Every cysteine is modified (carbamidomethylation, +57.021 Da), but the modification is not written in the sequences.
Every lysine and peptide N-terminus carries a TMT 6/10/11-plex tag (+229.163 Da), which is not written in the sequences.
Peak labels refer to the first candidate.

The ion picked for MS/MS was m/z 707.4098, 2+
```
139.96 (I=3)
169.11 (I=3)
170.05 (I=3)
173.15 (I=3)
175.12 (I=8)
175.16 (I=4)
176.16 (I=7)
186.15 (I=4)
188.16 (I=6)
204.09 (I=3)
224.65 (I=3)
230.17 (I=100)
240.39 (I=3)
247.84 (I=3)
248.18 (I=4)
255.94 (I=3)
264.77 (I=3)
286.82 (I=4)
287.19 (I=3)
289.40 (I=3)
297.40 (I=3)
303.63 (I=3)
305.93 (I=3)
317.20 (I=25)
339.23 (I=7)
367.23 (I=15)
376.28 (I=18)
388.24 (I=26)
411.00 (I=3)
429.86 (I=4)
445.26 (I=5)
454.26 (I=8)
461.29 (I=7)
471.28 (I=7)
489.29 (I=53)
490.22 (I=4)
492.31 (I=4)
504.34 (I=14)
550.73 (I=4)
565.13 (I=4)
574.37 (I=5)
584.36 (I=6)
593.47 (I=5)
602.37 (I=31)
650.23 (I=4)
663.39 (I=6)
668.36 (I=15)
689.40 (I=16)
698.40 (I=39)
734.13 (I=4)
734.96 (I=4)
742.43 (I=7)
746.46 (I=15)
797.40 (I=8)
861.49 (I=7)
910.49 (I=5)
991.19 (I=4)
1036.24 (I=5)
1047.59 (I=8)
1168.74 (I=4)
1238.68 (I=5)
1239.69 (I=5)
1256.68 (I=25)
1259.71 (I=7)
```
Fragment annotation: whole tag at 230.17, a1 at 339.23, b1 at 367.23, y1 at 376.28, b2 at 454.26, y2 at 504.34, b4 at 668.36, parent-H2O^2+ at 698.40, y4 at 746.46, b5 at 797.40, y5 at 861.49, b6 at 910.49, y7 at 1047.59
Call: HSVDELQK
Confidence: very strong
Other contenders: none close
Mods: only the fixed ones | Chemical formula: C56[13C]8H106N14[15N]2O19 | Calculated mass: 1412.8029 Da | Mass error: +1.5 ppm | Share of listed intensity explained: 41% | Organism: Homo sapiens

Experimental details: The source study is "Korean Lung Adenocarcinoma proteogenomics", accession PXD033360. Organism: Homo sapiens. Recorded for this sample: material: lung tissue; clinical group: never-smoker lung adenocarcinoma without EGFR or ALK alteration; extract: tryptic peptides, high-pH reversed-phase fraction, global proteome; fraction: 6. Protease for the digest: trypsin. Instrument = Q Exactive; fragmentation = HCD.